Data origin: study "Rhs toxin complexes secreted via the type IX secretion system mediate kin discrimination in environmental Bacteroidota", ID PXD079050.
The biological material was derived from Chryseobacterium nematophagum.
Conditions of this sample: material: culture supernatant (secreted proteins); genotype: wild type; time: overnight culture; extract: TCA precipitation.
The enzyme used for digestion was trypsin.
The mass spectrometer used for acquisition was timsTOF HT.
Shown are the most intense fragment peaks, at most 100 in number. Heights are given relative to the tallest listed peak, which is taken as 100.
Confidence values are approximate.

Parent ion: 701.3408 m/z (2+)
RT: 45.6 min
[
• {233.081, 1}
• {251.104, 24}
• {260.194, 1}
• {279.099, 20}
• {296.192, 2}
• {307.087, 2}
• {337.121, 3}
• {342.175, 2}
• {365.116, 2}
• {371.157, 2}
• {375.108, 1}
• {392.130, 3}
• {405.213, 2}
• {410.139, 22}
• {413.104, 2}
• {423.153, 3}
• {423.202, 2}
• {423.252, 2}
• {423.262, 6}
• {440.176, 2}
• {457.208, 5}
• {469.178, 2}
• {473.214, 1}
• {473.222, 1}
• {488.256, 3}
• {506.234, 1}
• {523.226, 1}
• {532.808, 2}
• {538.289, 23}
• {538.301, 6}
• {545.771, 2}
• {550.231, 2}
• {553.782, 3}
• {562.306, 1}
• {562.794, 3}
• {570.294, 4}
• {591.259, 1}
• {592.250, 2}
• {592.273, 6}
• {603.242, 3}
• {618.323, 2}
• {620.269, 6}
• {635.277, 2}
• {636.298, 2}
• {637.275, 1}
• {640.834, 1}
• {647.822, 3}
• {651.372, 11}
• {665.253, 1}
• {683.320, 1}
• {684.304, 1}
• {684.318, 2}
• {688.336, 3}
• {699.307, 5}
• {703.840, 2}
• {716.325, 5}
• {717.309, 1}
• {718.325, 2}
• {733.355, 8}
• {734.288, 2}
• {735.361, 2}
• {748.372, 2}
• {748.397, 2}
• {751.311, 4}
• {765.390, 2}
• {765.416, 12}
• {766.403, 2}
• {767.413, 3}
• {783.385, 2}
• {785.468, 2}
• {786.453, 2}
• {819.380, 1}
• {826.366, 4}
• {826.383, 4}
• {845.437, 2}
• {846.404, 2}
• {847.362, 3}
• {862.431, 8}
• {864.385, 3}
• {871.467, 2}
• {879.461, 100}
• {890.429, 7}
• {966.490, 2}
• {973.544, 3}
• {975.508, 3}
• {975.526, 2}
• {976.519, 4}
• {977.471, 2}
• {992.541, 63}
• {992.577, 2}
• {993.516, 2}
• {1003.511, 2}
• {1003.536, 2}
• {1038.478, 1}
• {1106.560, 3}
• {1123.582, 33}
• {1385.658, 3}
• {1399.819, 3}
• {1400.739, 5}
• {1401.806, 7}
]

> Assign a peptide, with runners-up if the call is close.
DYMINNIDYLK
Estimated confidence: 99%

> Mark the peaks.
a2 at 251.104 | y2 at 260.194 | b2 at 279.099 | b3-H2O at 392.130 | b3 at 410.139 | y3 at 423.262 | internal-NNID at 457.208 | internal-MINN at 473.222 | y8-NH3²⁺ at 488.256 | b4 at 523.226 | y4 at 538.289 | y9-NH3²⁺ at 553.782 | b5 at 637.275 | y5 at 651.372 | b6-NH3 at 734.288 | y6-NH3 at 748.397 | b6 at 751.311 | y6 at 765.416 | b7-NH3 at 847.362 | y7-NH3 at 862.431 | b7 at 864.385 | y7 at 879.461 | y8-NH3 at 975.508 | y8-NH3 iso1 at 976.519 | y8 at 992.541 | y9-NH3 at 1106.560 | y9 at 1123.582

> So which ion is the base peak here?
The ion y7 gives the peak at m/z 879.461; it corresponds to the last 7 residues (NNIDYLK), charge 1+.

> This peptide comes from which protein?
Fructose-bisphosphate aldolase (D1632_02470, A0A3M7LDN2), residues 298 to 308; number of other genes with the same peptide: 1.

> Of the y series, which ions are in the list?
y2, y3, y4, y5, y6, y7, y8 and y9.